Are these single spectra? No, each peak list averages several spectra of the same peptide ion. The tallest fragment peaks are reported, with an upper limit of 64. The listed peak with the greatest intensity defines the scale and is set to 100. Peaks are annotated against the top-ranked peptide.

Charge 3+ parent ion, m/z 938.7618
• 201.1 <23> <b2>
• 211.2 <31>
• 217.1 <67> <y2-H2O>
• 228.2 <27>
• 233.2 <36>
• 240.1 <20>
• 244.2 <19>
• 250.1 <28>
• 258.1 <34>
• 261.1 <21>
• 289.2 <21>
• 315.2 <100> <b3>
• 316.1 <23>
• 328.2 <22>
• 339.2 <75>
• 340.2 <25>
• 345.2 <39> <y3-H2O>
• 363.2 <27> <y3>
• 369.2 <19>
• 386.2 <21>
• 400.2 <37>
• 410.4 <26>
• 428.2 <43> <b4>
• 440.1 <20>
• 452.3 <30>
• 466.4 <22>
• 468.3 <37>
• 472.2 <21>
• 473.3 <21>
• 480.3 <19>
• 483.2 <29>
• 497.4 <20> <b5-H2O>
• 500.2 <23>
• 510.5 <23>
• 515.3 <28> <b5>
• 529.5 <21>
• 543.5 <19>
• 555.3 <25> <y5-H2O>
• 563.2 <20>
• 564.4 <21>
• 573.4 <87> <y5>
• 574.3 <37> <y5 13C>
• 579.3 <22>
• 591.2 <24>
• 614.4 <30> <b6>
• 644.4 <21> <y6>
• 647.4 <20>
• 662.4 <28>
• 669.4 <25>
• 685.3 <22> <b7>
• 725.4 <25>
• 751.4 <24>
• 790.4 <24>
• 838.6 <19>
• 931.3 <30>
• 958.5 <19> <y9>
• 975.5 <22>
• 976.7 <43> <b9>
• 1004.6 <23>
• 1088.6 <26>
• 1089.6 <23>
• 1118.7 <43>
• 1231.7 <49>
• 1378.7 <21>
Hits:
1. AENISVAQYC(+57.02)QMANYLAENAPLQES - probable, 90%
Mods: carbamidomethylation on C10
Molecular formula: C119H184N32O43S2
Monoisotopic mass: 2813.2636 Da
Species: Escherichia coli
Order not fixed by the main ion series: A1-E2, Q8-Y9, C10-L16, A17-N19, P21-L22, Q23-S25

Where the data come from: The sample was sourced from Escherichia coli. Frag. method: HCD. Expect fragment mass errors of up to 0.5 m/z.